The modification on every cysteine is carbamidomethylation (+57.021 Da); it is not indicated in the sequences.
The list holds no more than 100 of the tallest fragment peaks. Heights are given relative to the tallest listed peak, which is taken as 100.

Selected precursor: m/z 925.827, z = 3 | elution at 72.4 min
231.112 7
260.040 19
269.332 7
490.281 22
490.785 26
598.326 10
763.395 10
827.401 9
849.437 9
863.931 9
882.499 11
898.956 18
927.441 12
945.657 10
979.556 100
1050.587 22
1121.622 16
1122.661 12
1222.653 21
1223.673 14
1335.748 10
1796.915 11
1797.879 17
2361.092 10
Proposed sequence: LRQEAEAEKQAGEITAAPPVPETALR - 90%
Formula: C119H199N35O41 | Theoretical neutral mass: 2774.4563 Da | Matched intensity: 68% | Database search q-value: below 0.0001 | From protein: Morphogenetic spore protein (Stage VI sporulation) (BATR1942_11825, A0ABN3ZAX3) | Protein positions: 542-567 | Measured neutral mass: 2774.459 Da | Residues whose order the peaks leave open: L1-A5, E6-E8, K9-E13, P19-R26
Identified fragments:
490.281: y9++
490.785: y9++ isotope
598.326: b5
882.499: y8
898.956: b17++
927.441: b8
979.556: y9
1050.587: y10
1121.622: y11
1222.653: y12
1335.748: y13
1796.915: b17

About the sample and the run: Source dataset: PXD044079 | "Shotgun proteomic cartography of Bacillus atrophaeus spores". The sample was obtained from Bacillus atrophaeus ATCC 9372. Conditions of this sample: strain: ATCC 9372; material: spores; extract: SDS-PAGE single band, trypsin digest. Enzyme used for proteolysis: trypsin. The mass spectrometer was Q Exactive HF.